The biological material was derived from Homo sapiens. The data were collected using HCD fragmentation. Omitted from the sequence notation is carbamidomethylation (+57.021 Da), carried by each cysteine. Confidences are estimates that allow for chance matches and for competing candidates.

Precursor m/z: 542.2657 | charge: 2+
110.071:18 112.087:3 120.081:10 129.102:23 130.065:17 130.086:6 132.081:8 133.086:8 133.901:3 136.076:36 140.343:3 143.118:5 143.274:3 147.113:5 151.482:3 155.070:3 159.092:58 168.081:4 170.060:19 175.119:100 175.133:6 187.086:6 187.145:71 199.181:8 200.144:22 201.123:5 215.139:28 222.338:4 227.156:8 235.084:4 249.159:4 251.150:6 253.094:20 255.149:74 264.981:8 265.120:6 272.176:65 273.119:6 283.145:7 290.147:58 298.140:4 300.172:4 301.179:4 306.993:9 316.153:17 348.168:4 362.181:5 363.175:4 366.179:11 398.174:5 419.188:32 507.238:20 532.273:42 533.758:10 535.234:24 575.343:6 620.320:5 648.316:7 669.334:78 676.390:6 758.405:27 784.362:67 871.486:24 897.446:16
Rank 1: WLN[Deamidated]HLEDR
Probability correct: 0.99
Also possible: none found
PTMs: deamidation on N3 | Calculated monoisotopic mass: 1082.5145 Da | Mass error: +2.2 ppm | Backbone bonds with an ion: 7 of 7 | From protein: Protein Smaug homolog 1 (SAMD4A, Q9UPU9) | Residues: 146-153 | Taxon: Homo sapiens
Fragment annotation: y1 = 175.119, y2 = 290.147, y3 = 419.188, y4 = 532.273, y5 = 669.334, y6 = 784.362, y7 = 897.446, b2 = 300.172, y2-NH3 = 273.119, b3-NH3 = 398.174, b4-NH3 = 535.234, b5-NH3 = 648.316, a2 = 272.176, precursor-NH3++ = 533.758, internal HL = 251.150, internal N[Deamidated]H = 253.094, internal LN[Deamidated]H = 366.179, imm(H) = 110.071, imm(R-NH3) = 112.087, imm(W) = 159.092